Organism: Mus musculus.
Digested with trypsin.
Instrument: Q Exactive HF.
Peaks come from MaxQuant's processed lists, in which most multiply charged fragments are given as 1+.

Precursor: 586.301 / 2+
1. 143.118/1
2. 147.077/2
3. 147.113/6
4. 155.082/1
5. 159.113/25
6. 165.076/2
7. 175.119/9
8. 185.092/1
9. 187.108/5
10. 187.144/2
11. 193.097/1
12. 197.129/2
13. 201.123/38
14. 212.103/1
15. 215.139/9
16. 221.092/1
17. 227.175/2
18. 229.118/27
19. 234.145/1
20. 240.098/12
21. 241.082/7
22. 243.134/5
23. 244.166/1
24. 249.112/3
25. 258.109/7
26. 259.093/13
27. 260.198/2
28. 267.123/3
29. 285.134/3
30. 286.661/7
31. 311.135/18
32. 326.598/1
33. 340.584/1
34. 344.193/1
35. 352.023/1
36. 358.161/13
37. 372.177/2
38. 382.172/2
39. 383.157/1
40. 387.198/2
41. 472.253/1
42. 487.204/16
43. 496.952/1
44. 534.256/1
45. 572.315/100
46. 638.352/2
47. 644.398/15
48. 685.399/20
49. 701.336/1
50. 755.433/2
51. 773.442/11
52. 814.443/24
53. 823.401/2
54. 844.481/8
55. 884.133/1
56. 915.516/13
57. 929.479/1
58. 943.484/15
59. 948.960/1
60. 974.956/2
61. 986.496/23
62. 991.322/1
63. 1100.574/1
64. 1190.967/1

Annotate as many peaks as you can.
572.32 [y5], 201.12 [a2], 229.12 [b2], 814.44 [y7], 685.40 [y6], 487.20 [b4], 943.48 [y8], 259.09 [int EE], 358.16 [b3], 175.12 [y1], 215.14 [int LE-CO], 241.08 [int EE-H2O], 286.66 [y5(2+)], 243.13 [int LE], 372.18 [int LEE], 185.09 [int PS]

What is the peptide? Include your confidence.
DLEEIPSNVR
Probability correct: 99%
Also possible: nothing close